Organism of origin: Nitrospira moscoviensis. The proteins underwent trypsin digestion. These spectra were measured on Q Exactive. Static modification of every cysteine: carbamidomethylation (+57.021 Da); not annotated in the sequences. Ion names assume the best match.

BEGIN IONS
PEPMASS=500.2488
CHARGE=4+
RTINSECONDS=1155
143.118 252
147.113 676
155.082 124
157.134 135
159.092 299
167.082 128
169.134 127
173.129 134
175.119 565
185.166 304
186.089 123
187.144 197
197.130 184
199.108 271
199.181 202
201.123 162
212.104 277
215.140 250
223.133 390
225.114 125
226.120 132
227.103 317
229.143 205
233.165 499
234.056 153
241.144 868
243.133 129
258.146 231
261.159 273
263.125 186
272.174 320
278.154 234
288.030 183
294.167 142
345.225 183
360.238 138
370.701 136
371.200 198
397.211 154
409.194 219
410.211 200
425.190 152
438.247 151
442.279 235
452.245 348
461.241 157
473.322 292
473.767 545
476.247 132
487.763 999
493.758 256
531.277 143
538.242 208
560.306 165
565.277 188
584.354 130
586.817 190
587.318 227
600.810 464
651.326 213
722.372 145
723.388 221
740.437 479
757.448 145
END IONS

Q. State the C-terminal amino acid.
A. The residue is lysine (K).

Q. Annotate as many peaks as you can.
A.
147.113,y1
278.154,y2
409.194,y3
452.245,b7 2+
487.763,b8 2+
538.242,y4
600.810,b10 2+
651.326,y5
723.388,b6-NH3

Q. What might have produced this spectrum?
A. RLREQGYAPEM[Oxidation]IEMMK
Certainty: 98%

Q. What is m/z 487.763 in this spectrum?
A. The peak at m/z 487.763 belongs to b8 2+, i.e. the first 8 residues (RLREQGYA), charge 2+.

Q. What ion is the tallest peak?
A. mz=487.763; ion=b8 2+; description=the first 8 residues (RLREQGYA), charge 2+

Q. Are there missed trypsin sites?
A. The peptide has 2, after R1 and R3.

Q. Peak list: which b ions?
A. b7, b8 and b10.